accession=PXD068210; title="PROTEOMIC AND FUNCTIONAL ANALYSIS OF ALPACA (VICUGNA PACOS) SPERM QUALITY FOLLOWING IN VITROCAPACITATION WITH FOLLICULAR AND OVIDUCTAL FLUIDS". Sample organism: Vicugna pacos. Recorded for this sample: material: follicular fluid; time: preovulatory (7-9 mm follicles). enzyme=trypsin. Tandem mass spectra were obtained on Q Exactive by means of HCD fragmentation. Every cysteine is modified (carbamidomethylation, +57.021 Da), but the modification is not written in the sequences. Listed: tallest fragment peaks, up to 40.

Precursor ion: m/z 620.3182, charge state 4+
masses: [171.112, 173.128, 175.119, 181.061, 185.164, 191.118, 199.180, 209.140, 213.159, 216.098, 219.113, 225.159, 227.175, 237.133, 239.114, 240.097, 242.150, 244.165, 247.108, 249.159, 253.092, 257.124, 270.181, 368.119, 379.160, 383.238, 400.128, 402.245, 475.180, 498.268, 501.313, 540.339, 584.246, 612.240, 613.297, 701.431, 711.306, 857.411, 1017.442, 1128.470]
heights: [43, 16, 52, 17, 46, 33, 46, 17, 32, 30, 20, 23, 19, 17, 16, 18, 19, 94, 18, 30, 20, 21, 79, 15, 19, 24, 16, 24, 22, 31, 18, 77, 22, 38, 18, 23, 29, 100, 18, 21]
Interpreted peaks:
383.238  y3
498.268  y4
613.297  y5
857.411  y7
1017.442  y8
171.112  b2
270.181  b3
1128.470  y9-NH3
368.119  internal-DDH
379.160  internal-SQY
475.180  internal-PFDD
612.240  internal-PFDDH
711.306  internal-PFDDHV
Proposed peptide: GLVLIAFSQYLQQCPFDDHVK - very likely, 90%
Modifications: only the fixed ones
Mass error: +1.0 ppm
Intensity explained: 37%
Bond coverage: 7 of 20
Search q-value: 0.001
Protein: Albumin (ALB, A0A6I9IHM8)
Position in protein: 45-65
Organism: Vicugna pacos
Precursor neutral mass: 2477.244 Da
Order not fixed by the main ion series: G1-L2, L4-Q13, P15-F16, H19-K21